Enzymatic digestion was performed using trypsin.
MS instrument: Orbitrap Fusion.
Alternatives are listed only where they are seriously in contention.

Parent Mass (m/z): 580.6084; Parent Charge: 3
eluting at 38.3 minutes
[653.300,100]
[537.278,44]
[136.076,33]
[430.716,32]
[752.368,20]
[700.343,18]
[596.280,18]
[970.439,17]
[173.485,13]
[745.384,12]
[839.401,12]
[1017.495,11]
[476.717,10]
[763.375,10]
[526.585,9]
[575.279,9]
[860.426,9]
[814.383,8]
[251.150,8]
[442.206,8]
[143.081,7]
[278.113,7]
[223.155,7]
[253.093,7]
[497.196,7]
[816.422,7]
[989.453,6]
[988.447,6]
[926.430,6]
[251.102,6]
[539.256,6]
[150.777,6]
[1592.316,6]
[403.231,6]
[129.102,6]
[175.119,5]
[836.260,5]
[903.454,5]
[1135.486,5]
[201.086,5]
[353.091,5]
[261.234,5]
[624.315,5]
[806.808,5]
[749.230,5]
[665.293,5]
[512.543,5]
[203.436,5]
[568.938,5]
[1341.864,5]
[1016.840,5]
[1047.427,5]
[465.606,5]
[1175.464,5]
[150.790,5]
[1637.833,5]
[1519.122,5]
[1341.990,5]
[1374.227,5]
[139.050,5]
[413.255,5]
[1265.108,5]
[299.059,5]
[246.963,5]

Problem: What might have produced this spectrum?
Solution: {"HLSQAYNSSVGGYNSR": "very strong"}

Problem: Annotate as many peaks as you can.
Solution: 136.076 (imm. Y); 175.119 (y1); 223.155 (a2); 251.150 (b2); 278.113 (int YN); 442.206 (b8-H2O^2+); 537.278 (b5); 539.256 (y4); 596.280 (y5); 653.300 (y6); 700.343 (b6); 752.368 (y7); 814.383 (b7); 839.401 (y8); 926.430 (y9); 970.439 (b9-H2O); 988.447 (b9); 989.453 (b9 isotope)

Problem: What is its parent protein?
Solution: Glucose-1-phosphate adenylyltransferase (STA6, Q9LLL6), residues 145 to 160.